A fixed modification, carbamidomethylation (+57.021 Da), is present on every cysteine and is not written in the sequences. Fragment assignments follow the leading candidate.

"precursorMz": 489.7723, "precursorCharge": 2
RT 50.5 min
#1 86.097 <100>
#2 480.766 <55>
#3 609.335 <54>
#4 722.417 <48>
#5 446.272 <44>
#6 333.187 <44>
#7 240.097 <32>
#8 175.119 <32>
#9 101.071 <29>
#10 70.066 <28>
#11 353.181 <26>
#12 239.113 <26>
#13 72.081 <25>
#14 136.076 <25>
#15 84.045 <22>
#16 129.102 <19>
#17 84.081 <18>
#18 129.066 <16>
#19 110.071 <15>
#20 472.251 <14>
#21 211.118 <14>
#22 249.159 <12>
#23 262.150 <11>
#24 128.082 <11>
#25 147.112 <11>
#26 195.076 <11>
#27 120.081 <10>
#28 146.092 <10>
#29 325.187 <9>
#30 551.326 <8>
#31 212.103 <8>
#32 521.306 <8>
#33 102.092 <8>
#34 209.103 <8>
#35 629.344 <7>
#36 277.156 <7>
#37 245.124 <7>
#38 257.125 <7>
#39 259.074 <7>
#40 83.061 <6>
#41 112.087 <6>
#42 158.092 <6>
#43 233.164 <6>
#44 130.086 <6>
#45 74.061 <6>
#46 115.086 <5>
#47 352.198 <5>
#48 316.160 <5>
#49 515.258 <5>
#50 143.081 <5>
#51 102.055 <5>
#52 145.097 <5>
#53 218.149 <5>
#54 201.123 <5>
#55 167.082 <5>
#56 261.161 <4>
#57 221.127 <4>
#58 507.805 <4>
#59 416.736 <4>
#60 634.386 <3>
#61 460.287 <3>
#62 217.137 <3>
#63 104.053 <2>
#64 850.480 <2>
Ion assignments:
immonium Q-NH3: 84.045
immonium L/I: 86.097
a1: 101.071
immonium R-NH3: 112.087
immonium Y: 136.076
y1-NH3: 158.092
y1: 175.119
b2-H2O: 239.113
b2-NH3: 240.097
y2-NH3: 245.124
internal-LY-CO: 249.159
b2: 257.125
y2: 262.150
internal-LY: 277.156
y3-NH3: 316.160
y3: 333.187
b3-H2O: 352.198
b3-NH3: 353.181
y7-H2O++: 416.736
y4: 446.272
precursor-H2O++: 480.766
b4-H2O: 515.258
y5: 609.335
y6: 722.417
y7: 850.480
Candidates:
1. QQLYIASR [very high]
PTMs: none; Formula: C43H71N13O13; Theoretical neutral mass: 977.5294 Da; Precursor error: +0.6 ppm; Intensity explained: 64%; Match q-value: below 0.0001; Source protein: Semaphorin-3B (Sema3b, Q62177); Observed mass: 977.530 Da

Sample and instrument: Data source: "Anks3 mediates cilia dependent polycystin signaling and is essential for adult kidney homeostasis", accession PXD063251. The sample derives from Mus musculus. The sample: strain: Pkd1 flox/flox; Pax8rtTA; TetOCre; material: primary kidney cell culture; extract: anti-Anks3 immunoprecipitate, 75 kDa gel band. The sample was digested using trypsin. Recorded on Q Exactive Plus.